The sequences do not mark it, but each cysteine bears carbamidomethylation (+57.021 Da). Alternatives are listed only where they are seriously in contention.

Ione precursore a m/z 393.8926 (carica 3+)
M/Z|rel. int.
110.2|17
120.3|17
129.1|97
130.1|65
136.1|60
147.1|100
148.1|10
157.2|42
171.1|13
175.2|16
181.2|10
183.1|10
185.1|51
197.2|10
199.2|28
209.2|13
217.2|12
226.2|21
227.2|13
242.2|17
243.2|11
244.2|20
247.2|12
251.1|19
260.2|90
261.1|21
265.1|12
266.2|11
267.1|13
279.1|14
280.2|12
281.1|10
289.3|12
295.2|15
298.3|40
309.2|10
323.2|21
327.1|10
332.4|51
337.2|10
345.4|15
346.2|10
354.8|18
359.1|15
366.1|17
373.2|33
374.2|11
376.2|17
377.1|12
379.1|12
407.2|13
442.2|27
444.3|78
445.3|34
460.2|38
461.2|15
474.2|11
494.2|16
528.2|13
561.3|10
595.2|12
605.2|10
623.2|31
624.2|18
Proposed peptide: TDKDYLALLK - 99%
Precursor error: +1.1 ppm | Intensity explained: 39% | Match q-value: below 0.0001 | Precursor neutral mass: 1178.656 Da
Assigned peaks: y1-H2O at 129.1, immonium Y at 136.1, y1 at 147.1, y2 at 260.2, b3-H2O at 327.1, y3 at 373.2, y3 iso1 at 374.2, b4-H2O at 442.2, y4 at 444.3, b4 at 460.2, b4 iso1 at 461.2, b5 at 623.2

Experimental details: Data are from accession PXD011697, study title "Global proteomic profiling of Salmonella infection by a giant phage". Sample species: Salmonella phage SPN3US. The sample was digested using trypsin. Acquisition was done on Orbitrap Fusion Lumos. Fragments were measured at unit resolution, so match them within 0.5 m/z.